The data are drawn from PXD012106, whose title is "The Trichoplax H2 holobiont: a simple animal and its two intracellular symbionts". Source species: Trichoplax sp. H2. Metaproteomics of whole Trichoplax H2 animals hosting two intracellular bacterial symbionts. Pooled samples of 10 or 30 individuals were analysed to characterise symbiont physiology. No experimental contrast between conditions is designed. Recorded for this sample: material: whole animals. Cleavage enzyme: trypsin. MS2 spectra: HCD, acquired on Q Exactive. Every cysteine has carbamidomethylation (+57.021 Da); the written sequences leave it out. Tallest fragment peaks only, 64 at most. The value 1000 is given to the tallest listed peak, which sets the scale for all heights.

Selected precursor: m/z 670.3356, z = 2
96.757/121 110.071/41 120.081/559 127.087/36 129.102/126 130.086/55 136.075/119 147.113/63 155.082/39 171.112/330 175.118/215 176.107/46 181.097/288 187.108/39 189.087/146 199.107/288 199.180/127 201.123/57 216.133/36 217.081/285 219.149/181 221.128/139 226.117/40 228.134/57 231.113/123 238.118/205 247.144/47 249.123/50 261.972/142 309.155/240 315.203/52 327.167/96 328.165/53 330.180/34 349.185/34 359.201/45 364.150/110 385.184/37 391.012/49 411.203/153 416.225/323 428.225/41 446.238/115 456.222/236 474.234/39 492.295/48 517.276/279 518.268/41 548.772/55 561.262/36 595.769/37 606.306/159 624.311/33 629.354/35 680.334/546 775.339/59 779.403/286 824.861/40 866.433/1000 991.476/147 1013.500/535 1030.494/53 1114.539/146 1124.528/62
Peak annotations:
120.08  F immonium
127.09  GP-CO internal
136.08  Y immonium
155.08  GP internal
171.11  PT-CO internal
175.12  y1+
181.10  PT-H2O internal
187.11  SV internal
199.11  PT internal
221.13  TF-CO internal
226.12  b3+
231.11  TF-H2O internal
249.12  TF internal
309.16  b4-H2O+
327.17  b4+
359.20  y3+
416.23  y4+
446.24  a5+
456.22  b5-H2O+
474.23  b5+
517.28  y5+
548.77  y10-H2O++
561.26  b6+
606.31  y11++
680.33  y6+
779.40  y7+
866.43  y8+
1013.50  y9+
1114.54  y10+
Assignment: AGPTFSVYTGPSR
Reliability: near certain
PTMs: none
Elemental formula: C60H90N16O19
Precursor mass error: -0.1 ppm
Intensity explained: 69%
Cleavages seen: 10 of 12
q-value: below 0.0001
Source protein: MAM domain-containing protein (TRIADDRAFT_64188, B3S5U0)
Protein positions: 2984-2996
Neutral mass: 1338.657 Da
Stretches of unproven order: A1-G2, P11-S12